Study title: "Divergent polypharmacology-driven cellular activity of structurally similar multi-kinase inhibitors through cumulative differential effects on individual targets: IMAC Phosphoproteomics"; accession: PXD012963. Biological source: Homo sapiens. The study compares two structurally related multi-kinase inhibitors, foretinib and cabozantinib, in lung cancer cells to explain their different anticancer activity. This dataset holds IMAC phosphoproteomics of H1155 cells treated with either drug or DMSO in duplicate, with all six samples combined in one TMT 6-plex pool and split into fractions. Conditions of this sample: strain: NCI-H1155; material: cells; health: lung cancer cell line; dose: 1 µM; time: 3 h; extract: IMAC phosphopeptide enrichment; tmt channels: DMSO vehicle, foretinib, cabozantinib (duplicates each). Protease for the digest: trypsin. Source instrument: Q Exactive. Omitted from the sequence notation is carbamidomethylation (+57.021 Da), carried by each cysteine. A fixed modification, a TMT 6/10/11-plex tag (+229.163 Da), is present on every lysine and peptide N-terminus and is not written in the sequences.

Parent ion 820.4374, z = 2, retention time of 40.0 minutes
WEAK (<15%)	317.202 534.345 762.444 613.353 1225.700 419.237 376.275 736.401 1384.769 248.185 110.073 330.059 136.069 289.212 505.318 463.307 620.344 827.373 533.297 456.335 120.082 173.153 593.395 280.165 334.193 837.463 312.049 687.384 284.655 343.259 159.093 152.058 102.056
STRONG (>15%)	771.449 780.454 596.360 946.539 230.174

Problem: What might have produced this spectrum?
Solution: SPIS[Phospho]PLSDASK - 0.99

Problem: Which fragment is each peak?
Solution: b1 at 317.202 | y1 at 376.275 | y2 at 463.307 | y3 at 534.345 | b4-H3PO4 at 596.360 | y10-H3PO4^2+ at 613.353 | y5 at 736.401 | precursor-H3PO4^2+ at 771.449 | y7 at 946.539 | y10-H3PO4 at 1225.700

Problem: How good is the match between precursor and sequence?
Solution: Error -2.0 ppm vs. calculated m/z 820.4391.

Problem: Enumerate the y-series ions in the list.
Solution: y1, y2, y3, y5 and y7.